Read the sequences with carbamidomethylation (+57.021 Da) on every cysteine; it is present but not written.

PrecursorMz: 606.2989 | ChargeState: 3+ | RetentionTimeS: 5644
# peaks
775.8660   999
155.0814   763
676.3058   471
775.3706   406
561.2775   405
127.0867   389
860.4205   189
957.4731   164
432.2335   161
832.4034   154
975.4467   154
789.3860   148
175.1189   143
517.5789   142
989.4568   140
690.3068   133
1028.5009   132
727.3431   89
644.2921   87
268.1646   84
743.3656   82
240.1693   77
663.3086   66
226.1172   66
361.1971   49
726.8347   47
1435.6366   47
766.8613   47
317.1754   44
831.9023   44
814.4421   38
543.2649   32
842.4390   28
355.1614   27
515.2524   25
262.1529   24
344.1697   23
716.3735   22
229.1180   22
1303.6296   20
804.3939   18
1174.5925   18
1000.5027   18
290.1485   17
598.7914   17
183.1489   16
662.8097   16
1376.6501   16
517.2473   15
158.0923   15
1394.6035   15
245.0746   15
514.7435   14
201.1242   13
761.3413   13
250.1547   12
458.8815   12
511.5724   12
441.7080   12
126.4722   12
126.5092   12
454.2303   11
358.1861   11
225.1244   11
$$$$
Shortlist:
- GPLPQEVVDALDEAWR with a sodium ion in place of a proton (+21.982 Da); the site is not settled, probability 0.90
Protein match: NADP-dependent oxidoreductase domain-containing protein (SMACR_09251, A0A8S8ZJJ8)
Observed mass: 1815.875 Da
Assignments: 127.0867 = a2 | 155.0814 = b2 | 158.0923 = y1-NH3 | 175.1189 = y1 | 201.1242 = int(LD-CO) | 226.1172 = int(PQ) | 229.1180 = int(LD) | 240.1693 = a3 | 245.0746 = int(DE) | 250.1547 = b3-H2O | 268.1646 = b3 | 344.1697 = y2-NH3 | 361.1971 = y2 | 432.2335 = y3 | 517.2473 = y13 3+ | 543.2649 = y4-H2O | 561.2775 = y4 | 644.2921 = b6 | 662.8097 = y11 2+ | 676.3058 = y5 | 690.3068 = int(PQE[Cation:Na]VVD) | 726.8347 = y12 2+ | 743.3656 = b7 | 766.8613 = y13-NH3 2+ | 775.3706 = y13 2+ | 789.3860 = y6 | 814.4421 = a8 | 831.9023 = y14 2+ | 842.4390 = b8 | 860.4205 = y7 | 957.4731 = b9 | 975.4467 = y8 | 1000.5027 = a10 | 1028.5009 = b10 | 1435.6366 = y12-NH3

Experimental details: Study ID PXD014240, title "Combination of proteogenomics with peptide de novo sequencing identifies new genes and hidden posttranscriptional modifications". The sample was prepared from Sordaria macrospora. Experimental condition: strain: R19027 (wild type); genotype: wild type; genome: PRJNA391581; material: mycelium; time: 7 days; medium: BMM liquid medium; method: trypsin digestion, pH 8. Protein digestion was performed with trypsin.